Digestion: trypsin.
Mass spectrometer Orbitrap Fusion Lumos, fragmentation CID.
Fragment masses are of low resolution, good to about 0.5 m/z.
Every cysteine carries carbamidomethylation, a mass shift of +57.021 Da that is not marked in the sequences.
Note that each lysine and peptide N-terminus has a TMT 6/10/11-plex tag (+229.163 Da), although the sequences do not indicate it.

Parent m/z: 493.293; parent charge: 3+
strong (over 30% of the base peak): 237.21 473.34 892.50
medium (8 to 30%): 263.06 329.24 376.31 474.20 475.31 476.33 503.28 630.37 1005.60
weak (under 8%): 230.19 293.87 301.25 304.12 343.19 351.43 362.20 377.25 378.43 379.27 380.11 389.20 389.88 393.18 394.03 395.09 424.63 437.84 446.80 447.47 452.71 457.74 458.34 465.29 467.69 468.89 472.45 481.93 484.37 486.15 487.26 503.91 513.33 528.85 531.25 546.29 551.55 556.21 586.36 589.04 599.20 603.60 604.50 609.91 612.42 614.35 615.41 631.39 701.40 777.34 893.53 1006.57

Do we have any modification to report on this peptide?
None to report.

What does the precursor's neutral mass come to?
1476.857 Da, i.e. (m/z − 1.00728) × 3.

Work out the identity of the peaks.
- 376.31: y(1) +K
- 473.34: y(2) +P
- 237.21: y(2)(2+)
- 586.36: y(3) +L
- 531.25: b(3) +EAT
- 630.37: b(4) +V
- 389.20: b(5)(2+) +F
- 892.50: b(6) +D
- 446.80: b(6)(2+)
- 1005.60: b(7) +L
- 513.33: b(3)-H2O
- 612.42: b(4)-H2O
- 503.28: b(7)(2+) or a(3)
- 377.25: y(1) M+1
- 474.20: y(2) M+1
- 631.39: b(4) M+1
- 893.53: b(6) M+1
- 1006.57: b(7) M+1

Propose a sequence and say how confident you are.
EATVFDLPK, 0.99

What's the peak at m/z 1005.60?
The signal at m/z 1005.60 corresponds to b(7), namely the first 7 residues (EATVFDL), charge 1+.

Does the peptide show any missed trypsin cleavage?
No, none.

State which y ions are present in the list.
y1, y2 and y3.